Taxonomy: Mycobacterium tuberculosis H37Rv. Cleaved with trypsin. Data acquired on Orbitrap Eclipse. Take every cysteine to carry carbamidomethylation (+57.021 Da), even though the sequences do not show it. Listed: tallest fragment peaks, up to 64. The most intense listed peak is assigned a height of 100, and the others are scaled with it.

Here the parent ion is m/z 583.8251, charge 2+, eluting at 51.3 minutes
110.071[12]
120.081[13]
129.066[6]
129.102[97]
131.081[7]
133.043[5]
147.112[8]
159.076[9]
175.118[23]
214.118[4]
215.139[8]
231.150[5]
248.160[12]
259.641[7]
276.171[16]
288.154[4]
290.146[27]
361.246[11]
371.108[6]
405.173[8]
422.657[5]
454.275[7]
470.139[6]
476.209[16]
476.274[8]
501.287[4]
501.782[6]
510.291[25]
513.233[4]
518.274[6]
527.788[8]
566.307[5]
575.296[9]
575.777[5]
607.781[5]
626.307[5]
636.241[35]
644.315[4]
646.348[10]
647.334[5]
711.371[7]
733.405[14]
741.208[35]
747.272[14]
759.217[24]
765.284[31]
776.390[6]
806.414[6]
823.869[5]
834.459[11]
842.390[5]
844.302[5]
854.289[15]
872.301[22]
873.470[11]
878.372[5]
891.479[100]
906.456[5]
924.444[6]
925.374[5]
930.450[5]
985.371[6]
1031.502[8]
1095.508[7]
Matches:
* FKGTSGIDLTK - very strong
Backbone bonds with an ion: 8 of 10
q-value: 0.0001
Species: Mycobacterium tuberculosis
Measured neutral mass: 1165.636 Da
Marked peaks: {"120.081": "Imm-F", "129.102": "y1-H2O", "147.112": "y1", "248.160": "y2", "276.171": "b2", "361.246": "y3", "476.274": "y4", "501.287": "y10-H2O++", "501.782": "y10-NH3++", "510.291": "y10++", "733.405": "y7", "806.414": "b8", "834.459": "y8", "873.470": "y9-H2O", "891.479": "y9"}
Probably co-isolated: ECCHGDLLECADDR [z=3] - y1 175.118, y2 290.146, y3 405.173, y4 476.209, y5 636.241, b6 759.217, y6 765.284, b7 872.301, y7 878.372